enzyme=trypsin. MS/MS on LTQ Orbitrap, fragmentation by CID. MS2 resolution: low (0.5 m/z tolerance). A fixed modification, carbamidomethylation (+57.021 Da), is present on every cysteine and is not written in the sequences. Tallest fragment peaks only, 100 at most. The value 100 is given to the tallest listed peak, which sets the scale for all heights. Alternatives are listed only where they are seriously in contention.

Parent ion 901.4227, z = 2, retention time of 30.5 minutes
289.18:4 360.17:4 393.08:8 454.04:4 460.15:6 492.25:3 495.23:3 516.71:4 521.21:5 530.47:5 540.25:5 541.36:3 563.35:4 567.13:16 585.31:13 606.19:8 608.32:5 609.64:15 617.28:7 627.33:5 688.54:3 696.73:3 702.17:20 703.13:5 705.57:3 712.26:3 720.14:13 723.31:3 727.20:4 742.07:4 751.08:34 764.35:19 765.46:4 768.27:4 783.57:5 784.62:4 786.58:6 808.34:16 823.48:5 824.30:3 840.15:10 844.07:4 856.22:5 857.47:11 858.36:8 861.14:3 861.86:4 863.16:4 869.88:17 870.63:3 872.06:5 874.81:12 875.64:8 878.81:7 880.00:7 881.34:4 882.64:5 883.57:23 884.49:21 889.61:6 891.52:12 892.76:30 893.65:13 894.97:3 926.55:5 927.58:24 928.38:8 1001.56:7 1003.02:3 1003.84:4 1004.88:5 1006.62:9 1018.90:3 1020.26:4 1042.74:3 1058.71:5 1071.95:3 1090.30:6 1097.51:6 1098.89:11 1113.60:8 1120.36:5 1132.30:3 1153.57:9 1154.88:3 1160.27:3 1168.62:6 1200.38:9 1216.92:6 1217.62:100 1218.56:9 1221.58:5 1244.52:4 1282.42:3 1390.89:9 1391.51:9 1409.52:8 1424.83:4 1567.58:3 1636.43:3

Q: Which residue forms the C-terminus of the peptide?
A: Arginine, R.

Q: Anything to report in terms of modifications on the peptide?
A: Yes: oxidation on M15.

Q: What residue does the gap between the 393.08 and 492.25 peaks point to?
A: The two peaks differ by 99.17; this matches valine (V), residue mass 99.07.

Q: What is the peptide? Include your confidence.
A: EGDPWPNIESANVAM(ox)R
Confidence: probable
Alternative assignments: n/a

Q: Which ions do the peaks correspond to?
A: 393.08 [y3], 492.25 [y4], 567.13 [b5-H2O], 585.31 [b5], 609.64 [y11²⁺], 751.08 [y13²⁺], 764.35 [y7], 765.46 [y7+i], 808.34 [y14²⁺], 891.52 [b8-H2O], 892.76 [precursor-H2O²⁺], 1006.62 [y9], 1168.62 [a11], 1217.62 [y11], 1218.56 [y11+i], 1391.51 [b13-H2O]

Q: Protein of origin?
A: Isocitrate/isopropylmalate dehydrogenase family protein (FXB42_09105, A0A5D0WPE9, Acetobacterium wieringae), residues 121 to 136 (other genes whose proteins hold it: 1).

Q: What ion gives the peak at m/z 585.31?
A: m/z 585.31 is identified as b5, representing the first 5 residues (EGDPW), charge 1+.

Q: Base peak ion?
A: For m/z 1217.62, the assignment is y11: the last 11 residues (PNIESANVAMR), charge 1+.